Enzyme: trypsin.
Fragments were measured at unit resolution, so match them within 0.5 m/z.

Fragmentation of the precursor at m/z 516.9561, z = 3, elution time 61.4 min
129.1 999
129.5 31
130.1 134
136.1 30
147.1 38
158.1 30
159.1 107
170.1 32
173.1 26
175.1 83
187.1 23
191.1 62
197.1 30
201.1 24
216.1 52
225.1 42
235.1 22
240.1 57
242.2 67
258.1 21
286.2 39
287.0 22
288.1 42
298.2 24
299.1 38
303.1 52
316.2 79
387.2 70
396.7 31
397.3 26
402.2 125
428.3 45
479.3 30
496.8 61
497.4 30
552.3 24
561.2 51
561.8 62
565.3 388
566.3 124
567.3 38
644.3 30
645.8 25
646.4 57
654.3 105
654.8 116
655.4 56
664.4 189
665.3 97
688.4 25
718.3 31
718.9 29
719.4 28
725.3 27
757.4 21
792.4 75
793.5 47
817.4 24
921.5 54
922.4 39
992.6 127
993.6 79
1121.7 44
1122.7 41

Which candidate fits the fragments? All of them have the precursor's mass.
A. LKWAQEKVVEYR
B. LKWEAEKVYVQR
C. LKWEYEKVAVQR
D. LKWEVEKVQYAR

B (LKWEAEKVYVQR).

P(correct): 0.99
Peak annotations:
- 565.3: y(4)
- 664.4: y(5)
- 992.6: y(8)
- 402.2: y(3)
- 566.3: y(4) 13C
- 654.8: y(10) 2+
- 159.1: imm(W)
- 665.3: y(5) 13C
- 175.1: y(1)
- 993.6: y(8) 13C
- 242.2: b(2)
- 496.8: y(8) 2+
- 921.5: y(7)
- 303.1: y(2)
- 428.3: b(3)
- 1121.7: y(9)
- 225.1: b(2)-NH3
- 922.4: y(7) 13C
- 286.2: y(2)-NH3
- 396.7: y(6) 2+
- 136.1: imm(Y)
- 158.1: y(1)-NH3
- 757.4: b(6)